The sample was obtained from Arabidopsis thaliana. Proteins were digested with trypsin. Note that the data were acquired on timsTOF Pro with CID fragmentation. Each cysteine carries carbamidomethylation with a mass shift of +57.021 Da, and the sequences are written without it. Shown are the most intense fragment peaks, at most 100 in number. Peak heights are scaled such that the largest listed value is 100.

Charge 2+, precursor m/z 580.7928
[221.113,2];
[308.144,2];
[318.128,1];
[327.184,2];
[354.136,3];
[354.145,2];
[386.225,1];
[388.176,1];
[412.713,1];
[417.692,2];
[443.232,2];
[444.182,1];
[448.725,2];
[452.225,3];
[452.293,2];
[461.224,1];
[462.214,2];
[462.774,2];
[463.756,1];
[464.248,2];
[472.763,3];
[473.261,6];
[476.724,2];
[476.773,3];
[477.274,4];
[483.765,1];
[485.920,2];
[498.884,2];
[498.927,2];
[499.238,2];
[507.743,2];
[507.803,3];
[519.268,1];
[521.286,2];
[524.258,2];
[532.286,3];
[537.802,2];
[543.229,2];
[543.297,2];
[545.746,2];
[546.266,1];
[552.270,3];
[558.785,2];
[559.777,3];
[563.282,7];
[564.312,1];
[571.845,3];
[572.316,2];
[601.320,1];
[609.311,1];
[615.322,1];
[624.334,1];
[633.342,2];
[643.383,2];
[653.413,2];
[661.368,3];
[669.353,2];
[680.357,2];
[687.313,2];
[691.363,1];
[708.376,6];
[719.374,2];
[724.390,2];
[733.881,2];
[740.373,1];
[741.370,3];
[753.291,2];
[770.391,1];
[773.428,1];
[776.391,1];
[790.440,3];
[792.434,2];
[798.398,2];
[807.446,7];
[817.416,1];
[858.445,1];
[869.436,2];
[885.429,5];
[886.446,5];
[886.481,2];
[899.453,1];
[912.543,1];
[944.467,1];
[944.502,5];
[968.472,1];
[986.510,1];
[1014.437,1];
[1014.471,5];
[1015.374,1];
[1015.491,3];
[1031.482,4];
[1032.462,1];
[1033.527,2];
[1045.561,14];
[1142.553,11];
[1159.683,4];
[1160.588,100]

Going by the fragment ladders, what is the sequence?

The 2+ precursor at m/z 580.7928 corresponds to a neutral mass of 1159.571 Da.

y ladder, read from the C-terminal end, beginning with water plus a proton (19.018):
y? 552.270: +533.252 = a gap, not read here
y? 708.376: +156.106 = R
y? 807.446: +99.070 = V
y? 944.502: +137.056 = H
y? 1045.561: +101.059 = T
From the final y ion to the full peptide (MH+): 115.02 = D

b series read N-terminus first; origin at a proton (1.007):
b? 354.145: +353.138 = a gap, not read here
b? 609.311: +255.166 = a mass that would fit R + V
b? 885.429: +276.118 = a mass that would fit E + F
b? 1014.471: +129.042 = E
The last b ion falls 128.10 short of MH+ minus water, which corresponds to K

Reading, N- to C-terminus: DTHVR[276.118]EK (unresolved stretches are given as masses).

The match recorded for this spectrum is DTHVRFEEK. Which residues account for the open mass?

276.118 = FE (calculated 276.111)
Peptide mass: 1159.562 Da (calculated).

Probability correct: 0.99
Fragment ions:
| m/z | ion |
|---|---|
| 552.270 | y4 |
| 708.376 | y5 |
| 807.446 | y6 |
| 944.502 | y7 |
| 472.763 | y7 2+ |
| 1045.561 | y8 |
| 354.145 | b3 |
| 609.311 | b5 |
| 885.429 | b7 |
| 1014.471 | b8 |
| 507.743 | b8 2+ |
| 388.176 | y3-NH3 |
| 463.756 | y7-H2O 2+ |
| 464.248 | y7-NH3 2+ |
| 1160.588 | parent |